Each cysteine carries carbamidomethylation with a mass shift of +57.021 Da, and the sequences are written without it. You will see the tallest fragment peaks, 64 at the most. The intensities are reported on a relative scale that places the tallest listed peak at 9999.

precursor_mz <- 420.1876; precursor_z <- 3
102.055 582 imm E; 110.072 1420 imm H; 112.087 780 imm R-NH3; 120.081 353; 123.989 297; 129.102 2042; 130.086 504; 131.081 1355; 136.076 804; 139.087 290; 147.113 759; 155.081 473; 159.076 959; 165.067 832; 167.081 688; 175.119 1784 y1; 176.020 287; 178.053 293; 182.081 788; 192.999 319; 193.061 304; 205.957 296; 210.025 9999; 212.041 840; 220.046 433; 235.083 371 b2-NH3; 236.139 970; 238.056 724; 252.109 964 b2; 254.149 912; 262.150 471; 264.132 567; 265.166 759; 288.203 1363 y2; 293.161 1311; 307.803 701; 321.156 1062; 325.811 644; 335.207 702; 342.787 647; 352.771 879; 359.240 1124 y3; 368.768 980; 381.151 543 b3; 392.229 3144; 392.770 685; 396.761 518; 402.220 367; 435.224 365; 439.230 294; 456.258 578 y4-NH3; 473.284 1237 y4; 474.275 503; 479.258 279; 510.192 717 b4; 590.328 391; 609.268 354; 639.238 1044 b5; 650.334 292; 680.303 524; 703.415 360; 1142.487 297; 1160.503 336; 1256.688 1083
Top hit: NHEEEM(+15.99)NALR
Reliability: 0.99
Runners-up: none
PTMs: oxidation on M6
Theoretical neutral mass: 1257.5408 Da
Precursor error: +0.1 ppm
Matched intensity: 22%
Backbone bonds with an ion: 8 of 9
Neutral mass: 1257.541 Da

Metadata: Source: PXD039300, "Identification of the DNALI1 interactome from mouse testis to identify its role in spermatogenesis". Sample source (organism): Mus musculus. Recorded for this sample: material: testis; genotype: Dnali1 knockout; treatment: anti-DNALI1 immunoprecipitation; extract: anti-DNALI1 immunoprecipitate; method: Orbitrap Fusion HCD DDA. Digested with trypsin. These are deconvoluted peaks, so an ion of higher charge, the precursor included, can appear at its 1+ m/z.